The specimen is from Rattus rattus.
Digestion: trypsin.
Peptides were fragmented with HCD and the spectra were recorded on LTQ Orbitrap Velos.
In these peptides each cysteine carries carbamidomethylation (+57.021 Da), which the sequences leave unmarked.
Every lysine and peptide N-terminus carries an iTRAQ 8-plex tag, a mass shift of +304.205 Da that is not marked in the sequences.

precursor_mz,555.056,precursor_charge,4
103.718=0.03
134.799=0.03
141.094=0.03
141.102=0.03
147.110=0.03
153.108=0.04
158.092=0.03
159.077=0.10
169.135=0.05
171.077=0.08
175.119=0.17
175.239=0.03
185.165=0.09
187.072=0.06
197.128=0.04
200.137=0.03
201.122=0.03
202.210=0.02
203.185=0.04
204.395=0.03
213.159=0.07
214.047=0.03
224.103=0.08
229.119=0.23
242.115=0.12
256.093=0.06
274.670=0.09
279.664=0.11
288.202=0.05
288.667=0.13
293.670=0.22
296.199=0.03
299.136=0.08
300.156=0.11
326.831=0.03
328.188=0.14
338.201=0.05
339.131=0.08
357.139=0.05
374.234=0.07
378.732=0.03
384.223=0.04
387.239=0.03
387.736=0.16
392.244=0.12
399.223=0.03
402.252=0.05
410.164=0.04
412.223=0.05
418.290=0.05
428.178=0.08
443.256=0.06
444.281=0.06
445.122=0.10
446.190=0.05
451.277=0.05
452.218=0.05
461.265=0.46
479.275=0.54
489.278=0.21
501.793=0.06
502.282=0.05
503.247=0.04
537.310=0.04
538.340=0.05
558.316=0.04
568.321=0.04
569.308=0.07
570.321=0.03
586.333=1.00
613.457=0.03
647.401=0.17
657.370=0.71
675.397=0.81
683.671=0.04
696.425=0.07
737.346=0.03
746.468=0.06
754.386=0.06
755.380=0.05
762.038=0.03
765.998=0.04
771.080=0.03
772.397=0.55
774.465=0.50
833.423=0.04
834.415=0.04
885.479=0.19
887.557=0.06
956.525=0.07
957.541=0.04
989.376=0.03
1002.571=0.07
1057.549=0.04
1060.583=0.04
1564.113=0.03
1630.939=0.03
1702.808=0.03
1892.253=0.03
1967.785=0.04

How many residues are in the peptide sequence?
Residues: 19.

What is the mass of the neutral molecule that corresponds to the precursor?
Result 2216.195 Da; calc: (m/z − 1.00728) × 4.

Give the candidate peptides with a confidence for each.
SSPVVIDASTAIDAPSNLR [high, 99%]

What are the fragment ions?
586.33 -> y5; 675.40 -> b4; 657.37 -> y6; 772.40 -> y7; 479.28 -> b2; 774.47 -> b5; 461.27 -> b2-H2O; 229.12 -> internal ID; 293.67 -> y5 2+; 489.28 -> y4; 885.48 -> y8; 647.40 -> a4; 175.12 -> y1; 328.19 -> internal VID; 392.24 -> b1; 300.16 -> internal IDA; 159.08 -> internal AS; 185.17 -> internal VI-CO; 299.14 -> internal PSN; 569.31 -> y5-NH3; 1002.57 -> b7; 213.16 -> internal VI; 956.53 -> y9; 746.47 -> a5; 887.56 -> b6; 187.07 -> internal DA; 754.39 -> y7-H2O; 169.14 -> internal PV-CO; 288.20 -> y2; 755.38 -> y7-NH3; 412.22 -> internal PSNL; 402.25 -> y3; 451.28 -> a2; 1057.55 -> y10; 558.32 -> b3-H2O; 957.54 -> y9 13C; 568.32 -> y5-H2O; 197.13 -> internal PV; 201.12 -> internal ID-CO; 570.32 -> y5-NH3 13C; 158.09 -> y1-NH3; 399.22 -> internal VIDA; 296.20 -> internal PVV

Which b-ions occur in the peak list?
b1, b2, b4, b5, b6 and b7.